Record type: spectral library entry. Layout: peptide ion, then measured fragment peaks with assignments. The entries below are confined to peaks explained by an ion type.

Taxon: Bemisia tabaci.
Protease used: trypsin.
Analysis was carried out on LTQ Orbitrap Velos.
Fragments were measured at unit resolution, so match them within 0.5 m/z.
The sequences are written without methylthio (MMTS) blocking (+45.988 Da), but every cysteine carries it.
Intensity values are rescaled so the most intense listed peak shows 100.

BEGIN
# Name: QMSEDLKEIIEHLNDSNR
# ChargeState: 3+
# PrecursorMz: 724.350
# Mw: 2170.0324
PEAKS
[1022.0 6] <y(17)^2+>
[985.4 13] <y(8) isotope>
[984.3 22] <y(8)>
[956.5 100] <y(16)^2+>
[944.3 8] <b(8)-17>
[913.1 15] <y(15)^2+>
[898.5 14] <b(15)^2+>
[856.3 14] <y(7) isotope>
[855.3 27] <y(7)>
[848.6 28] <y(14)^2+>
[832.5 11] <b(7)>
[791.1 58] <y(13)^2+>
[775.1 44] <b(13)-18^2+>
[734.6 11] <y(12)^2+>
[718.4 40] <y(6)>
[686.4 10] <b(6)-18>
[670.5 27] <y(11)^2+>
[638.2 18] <y(16)^3+>
[606.3 26] <y(5) isotope>
[605.4 79] <y(5)>
[573.1 23] <b(5)-18>
[549.4 13] <y(9)^2+>
[491.3 8] <y(4)>
[428.5 27] <y(7)^2+>
[376.5 42] <y(3)>
END
Match confidence: 0.99